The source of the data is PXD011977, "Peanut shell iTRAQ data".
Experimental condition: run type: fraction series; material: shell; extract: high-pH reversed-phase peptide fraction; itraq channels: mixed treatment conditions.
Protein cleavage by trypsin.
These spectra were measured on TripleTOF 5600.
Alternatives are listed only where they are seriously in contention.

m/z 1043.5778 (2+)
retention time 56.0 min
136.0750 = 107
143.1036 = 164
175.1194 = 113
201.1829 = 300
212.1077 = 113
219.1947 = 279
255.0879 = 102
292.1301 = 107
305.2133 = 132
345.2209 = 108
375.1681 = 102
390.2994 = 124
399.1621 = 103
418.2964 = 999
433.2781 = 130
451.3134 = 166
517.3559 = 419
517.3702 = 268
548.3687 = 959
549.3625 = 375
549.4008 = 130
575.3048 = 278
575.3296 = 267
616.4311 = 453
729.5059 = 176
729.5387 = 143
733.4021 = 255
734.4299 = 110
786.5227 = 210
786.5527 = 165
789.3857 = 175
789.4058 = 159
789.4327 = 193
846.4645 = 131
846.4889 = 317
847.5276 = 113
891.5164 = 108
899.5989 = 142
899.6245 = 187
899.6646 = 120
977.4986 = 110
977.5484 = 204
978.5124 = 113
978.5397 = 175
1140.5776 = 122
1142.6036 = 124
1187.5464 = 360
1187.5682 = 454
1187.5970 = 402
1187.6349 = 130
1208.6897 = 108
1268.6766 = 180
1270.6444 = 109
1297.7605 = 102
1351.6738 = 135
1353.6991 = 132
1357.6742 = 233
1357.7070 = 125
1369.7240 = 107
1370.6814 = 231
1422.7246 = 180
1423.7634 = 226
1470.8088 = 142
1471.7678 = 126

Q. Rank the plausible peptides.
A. [iTRAQ8plex]-LVVLGIPWDVDTEGLR
ID confidence: 0.99

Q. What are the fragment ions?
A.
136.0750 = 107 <?>
143.1036 = 164 <?>
175.1194 = 113 <y1>
201.1829 = 300 <?>
212.1077 = 113 <?>
219.1947 = 279 <?>
255.0879 = 102 <?>
292.1301 = 107 <?>
305.2133 = 132 <tag ion>
345.2209 = 108 <y3>
375.1681 = 102 <?>
390.2994 = 124 <a1>
399.1621 = 103 <int(PWD)>
418.2964 = 999 <b1>
433.2781 = 130 <?>
451.3134 = 166 <?>
517.3559 = 419 <?>
517.3702 = 268 <b2>
548.3687 = 959 <?>
549.3625 = 375 <?>
549.4008 = 130 <?>
575.3048 = 278 <y5>
575.3296 = 267 <?>
616.4311 = 453 <b3>
729.5059 = 176 <b4>
729.5387 = 143 <?>
733.4021 = 255 <?>
734.4299 = 110 <?>
786.5227 = 210 <?>
786.5527 = 165 <b5>
789.3857 = 175 <?>
789.4058 = 159 <y7>
789.4327 = 193 <?>
846.4645 = 131 <?>
846.4889 = 317 <?>
847.5276 = 113 <?>
891.5164 = 108 <?>
899.5989 = 142 <?>
899.6245 = 187 <b6>
899.6646 = 120 <?>
977.4986 = 110 <?>
977.5484 = 204 <?>
978.5124 = 113 <?>
978.5397 = 175 <?>
1140.5776 = 122 <?>
1142.6036 = 124 <?>
1187.5464 = 360 <?>
1187.5682 = 454 <y10>
1187.5970 = 402 <?>
1187.6349 = 130 <?>
1208.6897 = 108 <?>
1268.6766 = 180 <?>
1270.6444 = 109 <?>
1297.7605 = 102 <b9>
1351.6738 = 135 <?>
1353.6991 = 132 <?>
1357.6742 = 233 <y12>
1357.7070 = 125 <?>
1369.7240 = 107 <?>
1370.6814 = 231 <?>
1422.7246 = 180 <?>
1423.7634 = 226 <?>
1470.8088 = 142 <y13>
1471.7678 = 126 <?>

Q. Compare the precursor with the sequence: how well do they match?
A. Theoretical m/z = 1043.5961, thus error = -17.6 ppm.

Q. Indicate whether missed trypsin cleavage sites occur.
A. Zero.